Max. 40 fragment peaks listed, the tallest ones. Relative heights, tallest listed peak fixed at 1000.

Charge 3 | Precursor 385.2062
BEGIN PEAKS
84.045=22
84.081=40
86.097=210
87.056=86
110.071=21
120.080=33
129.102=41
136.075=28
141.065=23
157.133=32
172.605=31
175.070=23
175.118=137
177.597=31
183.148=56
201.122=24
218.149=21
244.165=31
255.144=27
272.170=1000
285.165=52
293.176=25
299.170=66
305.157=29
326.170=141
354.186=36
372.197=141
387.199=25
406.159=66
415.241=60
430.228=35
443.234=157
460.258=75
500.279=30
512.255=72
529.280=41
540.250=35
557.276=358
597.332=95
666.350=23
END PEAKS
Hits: {"RQSANPLDPR": "99%"}
Molecular formula: C47H80N18O16; Monoisotopic mass: 1152.6000 Da; Precursor error: -2.8 ppm; Intensity explained: 79%; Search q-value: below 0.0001; Observed mass: 1152.597 Da; Stretches of unproven order: R1-Q2
Identified fragments: y1 (175.12), y2 (272.17), y3 (387.20), y4 (500.28), y5 (597.33), y5 2+ (299.17), b2 (285.17), b3 (372.20), b4 (443.23), b5 (557.28), y2-NH3 (255.14), b3-H2O (354.19), b3-H2O 2+ (177.60), b5-NH3 (540.25), a4 (415.24), a5 (529.28), int(PLD) (326.17), Imm-Q-NH3 (84.05), Imm-L/I (86.10), Imm-N (87.06)

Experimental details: Enzyme used for proteolysis: trypsin. Fragmentation by HCD; spectra measured on Q Exactive.